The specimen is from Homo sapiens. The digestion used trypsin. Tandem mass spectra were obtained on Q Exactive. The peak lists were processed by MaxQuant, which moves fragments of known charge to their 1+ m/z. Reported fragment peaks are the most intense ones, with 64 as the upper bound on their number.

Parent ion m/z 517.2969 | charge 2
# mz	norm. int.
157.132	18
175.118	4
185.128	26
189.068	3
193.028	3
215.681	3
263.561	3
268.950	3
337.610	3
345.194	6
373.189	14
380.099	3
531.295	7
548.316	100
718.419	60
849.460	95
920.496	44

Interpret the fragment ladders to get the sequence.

For precursor m/z 517.2969 and charge 2+: neutral mass 1032.579 Da.

Series: y; read from: C-terminus; start: water plus a proton (19.018):
y1 175.118: +156.100 = R
y(n) 548.316: +373.198 = an unassigned stretch
y(n) 718.419: +170.103 = a gap that fits A + V, or G + L/I (order open)
y(n) 849.460: +131.041 = M
y(n) 920.496: +71.036 = A
Last y -> MH+ (whole peptide): 113.09 = L/I

b ions in order from the N-terminus, measured from a proton (1.007):
b2 185.128: +184.121 = a gap that fits A + L/I (order open)
b4 373.189: +188.061 = a gap that fits G + M, or S + T (order open)

Given the precursor mass, the b ion at 373.189 and the y ion at 718.419 break bonds that are 57.01 apart: G
Given the precursor mass, the b ion at 373.189 and the y ion at 548.316 break bonds that are 113.09 apart: L/I

Reading, N- to C-terminus: LAMGL[373.198]R (unresolved stretches are given as masses). Each L may be isoleucine.

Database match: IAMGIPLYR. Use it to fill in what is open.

- PLY: calculated 373.200, observed 373.198
Peptide mass: 1032.579 Da (calculated).

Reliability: almost certain, 99%
Peak annotations: a2 (157.132), y1 (175.118), b2 (185.128), int. MG (189.068), a4 (345.194), b4 (373.189), y4-NH3 (531.295), y4 (548.316), y6 (718.419), y7 (849.460), y8 (920.496)